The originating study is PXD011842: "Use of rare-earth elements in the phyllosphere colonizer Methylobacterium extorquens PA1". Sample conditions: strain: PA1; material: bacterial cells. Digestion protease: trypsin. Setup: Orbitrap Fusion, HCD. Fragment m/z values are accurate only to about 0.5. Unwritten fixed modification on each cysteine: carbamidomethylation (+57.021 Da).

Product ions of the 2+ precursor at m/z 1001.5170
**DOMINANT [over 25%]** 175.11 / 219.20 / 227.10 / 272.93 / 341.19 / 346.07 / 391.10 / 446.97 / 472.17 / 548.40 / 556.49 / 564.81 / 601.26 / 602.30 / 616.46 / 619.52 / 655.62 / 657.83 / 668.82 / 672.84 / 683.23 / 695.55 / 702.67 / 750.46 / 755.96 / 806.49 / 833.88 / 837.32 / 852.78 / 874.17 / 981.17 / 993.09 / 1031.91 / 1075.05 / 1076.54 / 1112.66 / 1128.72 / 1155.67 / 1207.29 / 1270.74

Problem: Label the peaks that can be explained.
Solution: 175.11 y1 +R, 346.07 y2 +K(+43.01), 702.67 y6, 1155.67 y10, 1270.74 y11 +D, 219.20 b2 +AF, 548.40 b5 +VET, 619.52 b6 +A, 601.26 b6-H2O

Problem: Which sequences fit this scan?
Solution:
* AFVETALDPENLDAAVK(+43.01)R [90%]

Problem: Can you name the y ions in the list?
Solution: y1, y2, y6, y10 and y11.

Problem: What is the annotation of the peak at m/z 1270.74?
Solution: Peak m/z 1270.74 -> y11: the last 11 residues (DPENLDAAVKR), charge 1+.

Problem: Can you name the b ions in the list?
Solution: b2, b5 and b6.